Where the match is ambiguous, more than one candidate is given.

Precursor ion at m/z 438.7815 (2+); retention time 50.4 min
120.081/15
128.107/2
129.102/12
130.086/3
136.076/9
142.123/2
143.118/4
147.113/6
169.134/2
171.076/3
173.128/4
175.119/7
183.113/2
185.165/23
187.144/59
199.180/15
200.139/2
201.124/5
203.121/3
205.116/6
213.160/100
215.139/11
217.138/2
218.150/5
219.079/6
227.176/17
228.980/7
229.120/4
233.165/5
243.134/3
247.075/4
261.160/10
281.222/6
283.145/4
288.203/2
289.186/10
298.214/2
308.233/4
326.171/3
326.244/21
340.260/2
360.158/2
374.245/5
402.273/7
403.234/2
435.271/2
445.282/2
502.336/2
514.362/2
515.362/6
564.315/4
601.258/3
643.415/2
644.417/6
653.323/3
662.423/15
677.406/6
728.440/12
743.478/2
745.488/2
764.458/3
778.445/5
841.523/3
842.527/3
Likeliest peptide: TLFLIAAK
Assignment confidence: 99%
Modified residues: none; Calculated mass: 875.5480 Da; Mass error: +0.5 ppm; Intensity explained: 31%; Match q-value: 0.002; Observed mass: 875.548 Da; Peptide ends: one end was not made by the enzyme
Peak labels:
y1 +K	147.113
y2 +A	218.150
y3 +A	289.186
y4 +I	402.273
y6 +FL	662.423
b2 +TL	215.139
y1-H2O	129.102
y1-NH3	130.086
y2-H2O	200.139
y2-NH3	201.124
a2	187.144
int LIA	298.214
int LFL	374.245
int FLIA	445.282
immonium F	120.081

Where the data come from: Recorded for this sample: organism: Metallosphaera javensis; material: whole cells; treatment: none (host monoculture). Digestion was done with trypsin. Instrument = Orbitrap Exploris 480; fragmentation = HCD.